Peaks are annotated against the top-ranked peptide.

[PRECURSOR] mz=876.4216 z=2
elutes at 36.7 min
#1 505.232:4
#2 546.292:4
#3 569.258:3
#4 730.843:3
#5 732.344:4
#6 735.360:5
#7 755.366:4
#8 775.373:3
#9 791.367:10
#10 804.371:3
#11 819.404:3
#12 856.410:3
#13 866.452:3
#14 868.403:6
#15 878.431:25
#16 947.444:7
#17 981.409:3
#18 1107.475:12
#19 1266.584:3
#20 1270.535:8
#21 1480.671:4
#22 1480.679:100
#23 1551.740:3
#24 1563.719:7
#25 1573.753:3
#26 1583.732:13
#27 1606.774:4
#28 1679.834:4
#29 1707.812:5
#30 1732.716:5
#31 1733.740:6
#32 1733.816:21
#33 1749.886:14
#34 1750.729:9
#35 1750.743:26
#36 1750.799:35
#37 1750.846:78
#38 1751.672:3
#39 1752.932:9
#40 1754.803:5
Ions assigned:
| m/z | ion |
|---|---|
| 546.292 | y4 |
| 947.444 | y8 |
| 1107.475 | y9 |
| 1270.535 | y10 |
| 1480.671 | y12 |
| 791.367 | y13^2 |
| 1563.719 | y13-H2O |
Leading candidate: GLTPIYC[Carbamidomethyl]NGETLEQ[Deamidated]R
Estimated probability: 0.70
Other possibilities: GLTPIYC[Carbamidomethyl]N[Deamidated]GETLEQR (confidence 0.15); something unlisted (confidence 0.15)
These differ only in where the modification sits.
Taxon: Chryseobacterium nematophagum | Precursor neutral mass: 1750.829 Da

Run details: The sample was sourced from Chryseobacterium nematophagum. Sample conditions: material: culture supernatant (secreted proteins); time: overnight culture; extract: TCA precipitation. enzyme=trypsin. MS instrument: timsTOF HT.